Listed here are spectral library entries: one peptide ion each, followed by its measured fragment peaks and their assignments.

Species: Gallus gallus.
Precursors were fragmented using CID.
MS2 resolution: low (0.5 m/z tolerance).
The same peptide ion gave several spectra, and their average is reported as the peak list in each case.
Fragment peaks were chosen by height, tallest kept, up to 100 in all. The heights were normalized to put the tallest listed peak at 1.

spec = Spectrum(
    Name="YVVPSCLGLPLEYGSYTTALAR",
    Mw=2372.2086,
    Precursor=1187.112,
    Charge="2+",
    mz=[531.40,532.40,543.40,553.30,571.30,572.40,632.50,645.30,649.40,663.30,670.40,734.40,748.30,762.40,769.50,795.50,815.40,819.40,833.30,834.40,882.50,904.40,910.40,914.40,915.50,932.40,933.40,939.50,940.50,997.70,1006.70,1008.30,1009.40,1056.30,1057.30,1073.50,1102.50,1103.60,1142.50,1169.00,1231.60,1232.60,1271.50,1272.50,1344.60,1423.70,1424.80,1434.50,1435.60,1441.70,1442.70,1443.70,1486.70,1487.70,1491.50,1554.80,1555.80,1578.60,1611.80,1612.80,1613.80,1724.80,1725.90,1741.70,1742.70,1827.90,1828.90],
    RelativeIntensity=[0.01,0.01,0.02,0.01,0.05,0.01,0.03,0.01,0.01,0.01,0.01,0.02,0.02,0.03,0.01,0.02,0.02,0.02,0.07,0.02,0.02,0.03,0.02,0.07,0.02,0.28,0.08,0.11,0.03,0.04,0.82,0.06,0.01,0.17,0.02,0.01,0.12,0.04,0.02,0.02,0.05,0.02,0.04,0.02,0.01,0.02,0.01,0.04,0.02,1.00,0.49,0.07,0.01,0.01,0.01,0.06,0.03,0.01,0.15,0.08,0.02,0.04,0.03,0.02,0.01,0.01,0.01],
    ann=["","","","","","","y6","","","","","a7","","b7","","","","b8","","","y8","a9","","","","b9","b9 isotope","y9","y9 isotope","","y19 2+","","","y20 2+","","","y10","y10 isotope","b11","","y11","y11 isotope","b12","b12 isotope","","","","","","y13","y13 isotope","","","","","y14","y14 isotope","","y15","y15 isotope","","","","","","",""]
)
ID confidence: 99%

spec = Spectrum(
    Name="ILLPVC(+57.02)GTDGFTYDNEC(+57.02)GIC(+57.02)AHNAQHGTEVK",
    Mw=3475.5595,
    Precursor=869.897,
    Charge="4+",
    mz=[676.50,735.30,761.70,768.90,781.20,785.50,809.30,813.80,841.60,842.70,906.20,928.10,963.30,964.90,965.30,975.90,981.50,982.40,1020.70,1021.60,1034.90,1041.00,1041.60,1046.50,1046.90,1078.10,1079.20,1084.40,1085.00,1102.20,1103.10,1152.40,1153.30,1254.80,1255.20],
    RelativeIntensity=[0.01,0.02,0.02,0.02,0.04,0.19,0.04,0.22,0.04,0.01,0.01,0.03,0.03,0.01,0.01,0.01,0.04,0.01,0.04,0.01,0.02,0.09,0.03,0.09,1.00,0.04,0.02,0.13,0.13,0.04,0.02,0.03,0.02,0.01,0.02],
    ann=["","","","y20 3+","","","","","y15 2+","","","","y17 2+","","","","","","y18 2+","","","","","","y28 3+","","","y29 3+","","y19 2+","","y20 2+","","",""]
)
ID confidence: 99%

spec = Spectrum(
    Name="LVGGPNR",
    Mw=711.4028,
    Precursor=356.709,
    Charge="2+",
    mz=[185.10,213.10,214.10,345.70,347.80,386.30,443.40,500.30,501.30,599.40],
    RelativeIntensity=[0.15,0.24,0.01,0.01,0.04,0.02,0.02,1.00,0.11,0.02],
    ann=["a2","b2","","","precursor-H2O 2+","y3","","y5","y5 isotope","y6"]
)
ID confidence: 99%

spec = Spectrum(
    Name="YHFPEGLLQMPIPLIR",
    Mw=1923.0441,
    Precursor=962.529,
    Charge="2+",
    mz=[284.20,301.20,302.20,402.30,430.30,431.30,448.30,449.30,450.30,481.50,498.40,499.50,611.60,638.40,657.40,674.30,675.40,708.50,709.50,710.60,731.40,739.20,739.90,769.00,785.40,804.20,812.70,813.60,815.00,816.50,826.40,839.50,840.60,841.60,844.40,845.40,881.30,882.10,886.00,886.70,898.20,900.40,912.10,916.40,917.40,918.80,921.30,926.70,929.50,930.40,931.30,932.50,936.20,938.60,939.50,940.60,943.60,945.30,946.20,949.60,950.60,951.60,1080.60,1081.70,1082.70,1085.50,1086.50,1087.60,1126.50,1127.50,1193.70,1194.70,1198.60,1199.50,1216.50,1217.50,1218.60,1250.70,1251.70,1252.80,1379.80,1380.80,1426.60,1427.60,1428.70,1449.60,1459.00,1459.80,1460.80,1476.80,1477.80,1478.80,1623.90,1624.90,1625.90,1636.70,1637.80,1749.80,1750.80,1751.80],
    RelativeIntensity=[0.02,0.20,0.02,0.01,0.08,0.02,0.50,0.09,0.01,0.01,0.17,0.03,0.01,0.01,0.02,0.04,0.01,0.31,0.09,0.01,0.03,0.04,0.02,0.01,0.02,0.02,0.52,0.08,0.01,0.01,0.01,0.19,0.07,0.02,0.12,0.04,0.06,0.02,0.01,0.01,0.02,0.01,0.01,0.02,0.01,0.01,0.01,0.01,0.03,0.03,0.02,0.01,0.01,0.02,0.04,0.03,0.03,0.19,0.04,0.03,0.04,0.02,0.15,0.07,0.02,0.14,0.06,0.02,0.02,0.01,0.03,0.02,0.01,0.01,0.22,0.11,0.03,0.10,0.05,0.02,0.02,0.01,0.18,0.10,0.03,0.01,0.01,0.02,0.01,1.00,0.60,0.17,0.28,0.20,0.07,0.02,0.01,0.07,0.05,0.02],
    ann=["","b2","","","b3-H2O","b3-H2O isotope","b3","b3 isotope","","","y4","y4 isotope","","","","b5","b5 isotope","y6","y6 isotope","","b6","y13 2+","","","","","y14 2+","","","","","y7","y7 isotope","","b7","b7 isotope","","","","","","","","","","","","","a8","","","","","","b8-H2O","b8-H2O isotope","","","","y8-H2O","y8-NH3","y8-NH3 isotope","y9","y9 isotope","","b9","b9 isotope","","","","y10","y10 isotope","","","b10","b10 isotope","","y11","y11 isotope","","y12","y12 isotope","b12","b12 isotope","","","","","","y13","y13 isotope","","y14","y14 isotope","","","","b15","b15 isotope",""]
)
ID confidence: 99%

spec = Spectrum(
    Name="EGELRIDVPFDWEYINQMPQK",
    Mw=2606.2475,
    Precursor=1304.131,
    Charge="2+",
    mz=[372.30,498.30,503.40,567.30,585.40,631.30,684.50,728.30,745.30,746.30,795.30,796.40,813.40,814.40,815.40,858.40,894.40,895.40,912.40,913.40,914.40,956.50,965.30,1021.40,1022.50,1023.50,1044.40,1090.60,1109.80,1110.20,1118.80,1138.30,1139.40,1142.60,1146.90,1147.60,1150.50,1151.30,1156.50,1157.50,1174.70,1193.50,1211.30,1222.60,1231.00,1231.60,1239.50,1240.30,1253.50,1254.50,1255.50,1271.50,1272.50,1273.60,1278.40,1286.30,1286.90,1319.30,1324.40,1336.40,1337.50,1338.50,1439.50,1440.70,1451.40,1452.30,1457.60,1458.60,1568.60,1569.70,1586.60,1587.60,1677.90,1678.60,1679.50,1695.60,1696.60,1697.60,1731.70,1732.50,1749.70,1750.60,1777.70,1778.60,1794.60,1795.70,1796.70,1844.70,1845.70,1846.80,1862.70,1863.90,1864.60,1909.60,1910.80,1911.80,1958.90,1959.90,1977.00,1977.90],
    RelativeIntensity=[0.06,0.05,0.05,0.02,0.04,0.03,0.03,0.03,0.11,0.04,0.48,0.19,0.63,0.22,0.04,0.06,0.33,0.15,0.36,0.15,0.02,0.04,0.03,0.20,0.09,0.04,0.03,0.04,0.03,0.03,0.02,0.07,0.03,0.03,0.52,0.17,0.07,0.04,0.05,0.04,0.03,0.03,0.05,0.03,0.03,0.03,0.11,0.29,0.71,0.45,0.11,1.00,0.64,0.16,0.03,0.25,0.47,0.02,0.02,0.89,0.66,0.16,0.05,0.03,0.05,0.05,0.06,0.05,0.11,0.09,0.13,0.12,0.03,0.06,0.04,0.51,0.53,0.18,0.03,0.04,0.05,0.05,0.03,0.03,0.58,0.65,0.21,0.10,0.10,0.04,0.13,0.14,0.06,0.03,0.06,0.02,0.05,0.05,0.04,0.04],
    ann=["y3","","","b5-H2O","","y5","","y6-NH3","y6","y6 isotope","b7-H2O","","b7","b7 isotope","","y7","b8-H2O","","b8","b8 isotope","","","","y8","y8 isotope","","","","","","","","","","y18 2+","","y9","y9 isotope","b10","","","","","","","","y20 2+","","b11-H2O","b11-H2O isotope","","b11","b11 isotope","","","","","","","y10","y10 isotope","","b12-H2O","","","","b12","b12 isotope","b13-H2O","","b13","b13 isotope","","y13-NH3","y13-NH3 isotope","y13","y13 isotope","","b14-H2O","","b14","b14 isotope","y14-NH3","y14-NH3 isotope","y14","y14 isotope","","b15-H2O","b15-H2O isotope","","b15","","","","","","b16-H2O","","b16","b16 isotope"]
)
ID confidence: 99%

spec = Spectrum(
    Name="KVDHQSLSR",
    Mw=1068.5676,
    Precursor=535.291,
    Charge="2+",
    mz=[175.10,199.10,210.20,228.20,253.20,262.20,315.30,324.00,325.20,326.20,343.20,344.30,364.40,375.30,404.20,413.00,421.90,462.40,463.40,471.40,476.40,480.30,505.50,509.00,517.70,518.40,519.50,524.40,526.60,527.40,572.30,573.40,590.40,591.40,608.30,727.40,728.40,808.40,824.40,842.40,843.40,895.50,941.50,942.50,951.50],
    RelativeIntensity=[0.01,0.02,0.01,0.01,0.01,0.02,0.01,0.18,0.04,0.03,0.18,0.02,0.07,0.01,0.01,0.05,0.11,0.19,0.03,0.24,0.01,0.05,0.01,0.02,0.11,0.09,0.01,0.01,1.00,0.11,0.01,0.02,0.10,0.03,0.02,0.56,0.16,0.02,0.01,0.23,0.08,0.02,0.09,0.04,0.01],
    ann=["y1","","","","","y2","","","","","b3","","y6 2+","y3","","","y7 2+","","","y8 2+","","b4","","","","","","","precursor-H2O 2+","","","","y5","","b5","y6","y6 isotope","b7","","y7","y7 isotope","b8","y8","y8 isotope",""]
)
ID confidence: 99%